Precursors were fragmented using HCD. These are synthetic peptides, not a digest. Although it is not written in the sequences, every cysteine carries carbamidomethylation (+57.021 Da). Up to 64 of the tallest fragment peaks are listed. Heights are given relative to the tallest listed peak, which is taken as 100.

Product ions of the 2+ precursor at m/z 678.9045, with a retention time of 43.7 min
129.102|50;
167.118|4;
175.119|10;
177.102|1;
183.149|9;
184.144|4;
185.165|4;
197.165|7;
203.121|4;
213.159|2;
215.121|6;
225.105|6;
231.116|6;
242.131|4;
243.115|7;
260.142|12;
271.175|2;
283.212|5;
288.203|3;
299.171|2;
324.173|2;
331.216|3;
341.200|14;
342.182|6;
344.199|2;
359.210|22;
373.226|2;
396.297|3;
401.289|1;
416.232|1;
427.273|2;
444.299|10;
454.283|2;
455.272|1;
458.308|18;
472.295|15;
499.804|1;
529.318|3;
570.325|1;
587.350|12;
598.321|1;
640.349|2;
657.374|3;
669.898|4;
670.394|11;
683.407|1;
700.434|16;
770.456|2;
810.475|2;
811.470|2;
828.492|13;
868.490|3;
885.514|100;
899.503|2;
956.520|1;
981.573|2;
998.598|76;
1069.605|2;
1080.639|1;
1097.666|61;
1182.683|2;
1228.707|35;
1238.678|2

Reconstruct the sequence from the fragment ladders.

The 2+ precursor at m/z 678.9045 corresponds to a neutral mass of 1355.794 Da.

y-ion series, C-terminus onward, starting at 19.018 (water plus a proton):
y1 175.119: +156.101 = R
y2 288.203: +113.084 = L/I
y3 401.289: +113.086 = L/I
y4 458.308: +57.019 = G
y5 587.350: +129.042 = E
y6 700.434: +113.084 = L/I
y7 828.492: +128.058 = Q
y8 885.514: +57.022 = G
y9 998.598: +113.084 = L/I
y10 1097.666: +99.068 = V
y11 1228.707: +131.041 = M
Delta (MH+ - last y): 128.09 = K

From a start of one proton (1.007), the b ions read from the N-terminal end:
b2 260.142: +259.135 = perhaps K + M (order unknown)
b3 359.210: +99.068 = V
b4 472.295: +113.085 = L/I
b5 529.318: +57.023 = G
b6 657.374: +128.056 = Q
b7 770.456: +113.082 = L/I
b8 899.503: +129.047 = E
b9 956.520: +57.017 = G
b10 1069.605: +113.085 = L/I
b11 1182.683: +113.078 = L/I
How far from the last b ion to MH+ minus water? 156.11 = R

Match = KMVIGQLEGILR, mass (calc.) = 1355.796 Da. Telling L from I takes more than these masses.

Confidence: 0.99
Fragment annotation:
175.12  y1
288.20  y2
401.29  y3
458.31  y4
587.35  y5
700.43  y6
828.49  y7
885.51  y8
998.60  y9
499.80  y9^2
1097.67  y10
1228.71  y11
260.14  b2
359.21  b3
472.30  b4
529.32  b5
657.37  b6
770.46  b7
899.50  b8
956.52  b9
1069.61  b10
1182.68  b11
271.18  y2-NH3
570.33  y5-NH3
683.41  y6-NH3
810.48  y7-H2O
811.47  y7-NH3
868.49  y8-NH3
981.57  y9-NH3
1080.64  y10-NH3
242.13  b2-H2O
243.12  b2-NH3
341.20  b3-H2O
342.18  b3-NH3
454.28  b4-H2O
455.27  b4-NH3
640.35  b6-NH3
331.22  a3
444.30  a4
669.90  p-H2O^2
670.39  p-NH3^2
185.17  internal VI-CO
203.12  internal MV-CO
213.16  internal VI
231.12  internal MV
299.17  internal IGQ
344.20  internal MVI